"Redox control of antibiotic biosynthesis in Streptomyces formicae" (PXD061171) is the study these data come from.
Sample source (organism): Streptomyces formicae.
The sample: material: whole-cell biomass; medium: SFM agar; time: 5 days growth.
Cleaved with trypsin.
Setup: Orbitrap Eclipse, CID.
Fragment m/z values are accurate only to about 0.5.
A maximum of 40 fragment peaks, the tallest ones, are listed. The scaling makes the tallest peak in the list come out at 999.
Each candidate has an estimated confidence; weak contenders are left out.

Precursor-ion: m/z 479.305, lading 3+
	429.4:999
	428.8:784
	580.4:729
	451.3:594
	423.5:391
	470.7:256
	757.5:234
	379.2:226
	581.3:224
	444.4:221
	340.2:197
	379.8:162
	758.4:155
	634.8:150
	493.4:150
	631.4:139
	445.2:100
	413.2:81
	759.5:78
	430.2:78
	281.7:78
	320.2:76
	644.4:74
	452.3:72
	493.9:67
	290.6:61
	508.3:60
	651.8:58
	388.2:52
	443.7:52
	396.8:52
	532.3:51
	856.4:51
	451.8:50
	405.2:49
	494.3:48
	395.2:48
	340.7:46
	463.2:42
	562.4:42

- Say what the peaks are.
  b5(2+): 428.8
y2: 580.4
y1: 451.3
b4: 757.5
b4(2+): 379.2
y2 M+1: 581.3
y3(2+): 340.2
b6(2+): 493.4
b3: 644.4
y4(2+): 396.8
b5: 856.4
y2-18: 562.4

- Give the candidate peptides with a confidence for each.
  {"(tmtpro)-LPELVEK(tmtpro)": "secure, 99%"}

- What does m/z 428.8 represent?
  Ion b5(2+) is the peak at m/z 428.8: the first 5 residues (LPELV), charge 2+.

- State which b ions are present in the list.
  b3, b4, b5 and b6.

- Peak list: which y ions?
  y1, y2, y3 and y4.

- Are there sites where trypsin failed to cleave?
  None present.